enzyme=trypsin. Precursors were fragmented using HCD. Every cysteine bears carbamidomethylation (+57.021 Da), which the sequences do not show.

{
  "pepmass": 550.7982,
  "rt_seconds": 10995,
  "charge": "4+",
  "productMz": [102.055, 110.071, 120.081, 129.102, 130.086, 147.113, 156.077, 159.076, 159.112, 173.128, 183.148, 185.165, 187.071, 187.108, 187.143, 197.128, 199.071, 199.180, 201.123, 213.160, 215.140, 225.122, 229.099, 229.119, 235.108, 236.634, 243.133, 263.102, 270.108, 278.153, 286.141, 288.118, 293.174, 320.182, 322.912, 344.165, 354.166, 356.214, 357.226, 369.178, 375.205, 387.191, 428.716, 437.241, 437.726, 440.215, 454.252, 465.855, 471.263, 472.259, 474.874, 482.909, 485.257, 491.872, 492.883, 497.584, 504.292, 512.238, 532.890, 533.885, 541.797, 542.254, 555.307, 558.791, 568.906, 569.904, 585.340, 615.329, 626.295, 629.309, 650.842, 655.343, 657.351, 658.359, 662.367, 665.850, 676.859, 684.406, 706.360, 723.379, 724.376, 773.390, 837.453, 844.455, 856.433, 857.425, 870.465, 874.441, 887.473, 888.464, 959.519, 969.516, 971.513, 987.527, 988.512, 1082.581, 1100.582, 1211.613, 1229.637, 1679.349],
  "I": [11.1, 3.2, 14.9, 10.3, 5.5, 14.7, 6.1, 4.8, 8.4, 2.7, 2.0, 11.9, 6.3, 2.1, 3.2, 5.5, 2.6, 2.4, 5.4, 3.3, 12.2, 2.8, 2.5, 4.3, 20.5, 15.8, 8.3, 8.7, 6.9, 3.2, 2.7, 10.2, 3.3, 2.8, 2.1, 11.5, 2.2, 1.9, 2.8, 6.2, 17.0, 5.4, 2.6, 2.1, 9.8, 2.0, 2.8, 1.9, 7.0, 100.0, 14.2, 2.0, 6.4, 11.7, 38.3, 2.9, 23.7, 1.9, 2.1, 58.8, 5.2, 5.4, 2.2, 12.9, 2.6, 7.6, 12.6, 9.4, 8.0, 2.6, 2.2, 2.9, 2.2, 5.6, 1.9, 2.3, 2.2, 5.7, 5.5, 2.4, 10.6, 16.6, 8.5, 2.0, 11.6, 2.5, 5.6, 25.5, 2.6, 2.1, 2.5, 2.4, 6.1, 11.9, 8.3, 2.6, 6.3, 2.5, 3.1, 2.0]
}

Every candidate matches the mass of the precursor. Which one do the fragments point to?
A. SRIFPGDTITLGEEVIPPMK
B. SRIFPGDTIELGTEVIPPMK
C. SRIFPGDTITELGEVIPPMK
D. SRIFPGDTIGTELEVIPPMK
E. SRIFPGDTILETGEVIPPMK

The peptide is SRIFPGDTILETGEVIPPMK (E). b and y ion matches: 15 for A, 19 for B, 17 for C, 15 for D and 21 for E.

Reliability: 0.99
Peak assignments: 147.113 = y_1+ | 278.153 = y_2+ | 375.205 = y_3+ | 472.259 = y_4+ | 236.634 = y_4++ | 585.340 = y_5+ | 293.174 = y_5++ | 684.406 = y_6+ | 870.465 = y_8+ | 971.513 = y_9+ | 1100.582 = y_10+ | 357.226 = b_3+ | 504.292 = b_4+ | 658.359 = b_6+ | 773.390 = b_7+ | 874.441 = b_8+ | 437.726 = b_8++ | 987.527 = b_9+ | 1229.637 = b_11+ | 615.329 = b_11++ | 665.850 = b_12++ | 129.102 = y_1-H2O+ | 130.086 = y_1-NH3+ | 856.433 = b_8-H2O+ | 857.425 = b_8-NH3+ | 428.716 = b_8-H2O++ | 969.516 = b_9-H2O+ | 485.257 = b_9-H2O++ | 1082.581 = b_10-H2O+ | 541.797 = b_10-H2O++ | 657.351 = b_12-NH3++ | 159.076 = internal-TG | 185.165 = internal-VI-CO | 187.071 = internal-GE | 187.143 = internal-TI-CO | 197.128 = internal-TI-H2O | 201.123 = internal-EV-CO | 213.160 = internal-VI | 215.140 = internal-TI | 225.122 = internal-LE-H2O | 229.099 = internal-PM | 229.119 = internal-EV | 243.133 = internal-LE | 270.108 = internal-PGD | 286.141 = internal-GEV | 288.118 = internal-ETG | 102.055 = immonium E | 120.081 = immonium F